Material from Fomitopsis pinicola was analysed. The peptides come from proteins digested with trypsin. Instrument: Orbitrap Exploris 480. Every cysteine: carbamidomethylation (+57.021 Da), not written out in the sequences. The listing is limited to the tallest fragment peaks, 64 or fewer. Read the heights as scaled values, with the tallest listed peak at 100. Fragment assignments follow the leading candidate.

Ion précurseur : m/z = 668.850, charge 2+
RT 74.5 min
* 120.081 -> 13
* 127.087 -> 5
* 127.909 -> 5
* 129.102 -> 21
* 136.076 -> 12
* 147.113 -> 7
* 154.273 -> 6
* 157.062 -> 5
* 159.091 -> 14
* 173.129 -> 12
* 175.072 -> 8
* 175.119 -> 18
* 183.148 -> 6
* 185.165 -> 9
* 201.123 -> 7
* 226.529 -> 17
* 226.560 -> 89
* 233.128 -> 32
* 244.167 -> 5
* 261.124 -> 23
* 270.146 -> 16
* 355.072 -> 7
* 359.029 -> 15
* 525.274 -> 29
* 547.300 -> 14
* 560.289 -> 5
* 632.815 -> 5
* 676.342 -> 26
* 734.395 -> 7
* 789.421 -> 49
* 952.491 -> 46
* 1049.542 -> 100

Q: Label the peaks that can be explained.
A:
175.119: y1
547.300: y4
676.342: y5
789.421: y6
952.491: y7
1049.542: y8
525.274: y8++
175.072: b2
157.062: b2-H2O
270.146: b3-H2O
173.129: internal SL-CO
201.123: internal SL
233.128: internal PY-CO
261.124: internal PY
136.076: Y immonium

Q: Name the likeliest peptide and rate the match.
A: SSLPYLECVIR
Estimated confidence: 99%

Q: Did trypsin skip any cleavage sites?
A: None.

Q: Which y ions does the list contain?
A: y1, y4, y5, y6, y7 and y8.